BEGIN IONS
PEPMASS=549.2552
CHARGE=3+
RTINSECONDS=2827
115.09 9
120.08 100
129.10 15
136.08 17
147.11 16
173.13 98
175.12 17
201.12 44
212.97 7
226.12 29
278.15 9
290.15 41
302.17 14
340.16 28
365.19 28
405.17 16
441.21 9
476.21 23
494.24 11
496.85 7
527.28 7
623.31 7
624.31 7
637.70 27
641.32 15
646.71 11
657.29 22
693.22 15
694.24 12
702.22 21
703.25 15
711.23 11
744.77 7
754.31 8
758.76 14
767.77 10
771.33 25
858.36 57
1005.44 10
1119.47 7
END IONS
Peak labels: imm F (120.08), y1-H2O (129.10), imm Y (136.08), y1 (147.11), a2 (173.13), b2 (201.12), int PQ (226.12), y2 (278.15), b3 (302.17), int PQN (340.16), y3 (365.19), int TPQN (441.21), y4-H2O (476.21), b5 (527.28), b6-H2O (623.31), b6 (641.32), y5 (657.29), y6-NH3 (754.31), y6 (771.33), y7 (858.36), y8 (1005.44), y9 (1119.47)
Assignment: TVTPQNFSNYESMK 99%
Modifications: none
Formula: C71H108N18O25S
Monoisotopic mass: 1644.7454 Da
Error: -1.0 ppm
Share of listed intensity explained: 69%
Backbone bonds with an ion: 10 of 13
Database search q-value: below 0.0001
From protein: medium-chain acyl-CoA ligase (ACSM3, F1MES1)
Residues: 34-47
Residues whose order the peaks leave open: T1-V2, P4-Q5, Y10-E11

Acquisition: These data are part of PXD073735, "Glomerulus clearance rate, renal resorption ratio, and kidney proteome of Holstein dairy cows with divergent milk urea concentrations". Sample organism: Bos taurus. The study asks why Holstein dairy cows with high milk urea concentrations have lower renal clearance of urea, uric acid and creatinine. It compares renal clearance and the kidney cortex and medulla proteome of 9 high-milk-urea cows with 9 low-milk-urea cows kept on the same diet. Recorded for this sample: strain: German Holstein; material: kidney cortex and medulla; medium: total mixed ration, 15% crude protein. The protease used was trypsin. The experiment used Q Exactive HF as its mass spectrometer.